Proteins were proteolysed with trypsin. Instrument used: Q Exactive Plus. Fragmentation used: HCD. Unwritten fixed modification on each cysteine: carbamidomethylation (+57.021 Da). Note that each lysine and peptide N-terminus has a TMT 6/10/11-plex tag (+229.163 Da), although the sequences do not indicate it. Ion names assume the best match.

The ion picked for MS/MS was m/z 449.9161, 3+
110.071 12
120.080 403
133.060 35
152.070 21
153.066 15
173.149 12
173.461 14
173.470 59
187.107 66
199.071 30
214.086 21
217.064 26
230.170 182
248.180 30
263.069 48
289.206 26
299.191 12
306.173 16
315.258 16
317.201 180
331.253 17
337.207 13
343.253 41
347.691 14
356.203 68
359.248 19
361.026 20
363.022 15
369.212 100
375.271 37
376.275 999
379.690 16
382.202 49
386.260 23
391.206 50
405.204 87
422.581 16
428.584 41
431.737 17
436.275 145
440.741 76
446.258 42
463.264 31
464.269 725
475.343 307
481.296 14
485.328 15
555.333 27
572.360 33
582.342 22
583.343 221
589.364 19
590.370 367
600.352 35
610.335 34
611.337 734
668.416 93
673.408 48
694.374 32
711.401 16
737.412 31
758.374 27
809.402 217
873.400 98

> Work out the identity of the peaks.
m/z 376.275: y1+
m/z 611.337: b3+
m/z 464.269: b2+
m/z 120.080: imm F
m/z 590.370: y3+
m/z 475.343: y2+
m/z 583.343: a3+
m/z 809.402: b5-CH4SO+
m/z 230.170: whole tag
m/z 317.201: b1+
m/z 436.275: a2+
m/z 873.400: b5+
m/z 263.069: internal M[Oxidation]D
m/z 673.408: y4-CH4SO+
m/z 446.258: b2-H2O+
m/z 428.584: precursor-CH4SO+++
m/z 572.360: y3-H2O+
m/z 694.374: b4-CH4SO+
m/z 758.374: b4+
m/z 289.206: a1+
m/z 359.248: y1-NH3+

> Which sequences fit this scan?
#1 SFFM[Oxidation]DVK 0.99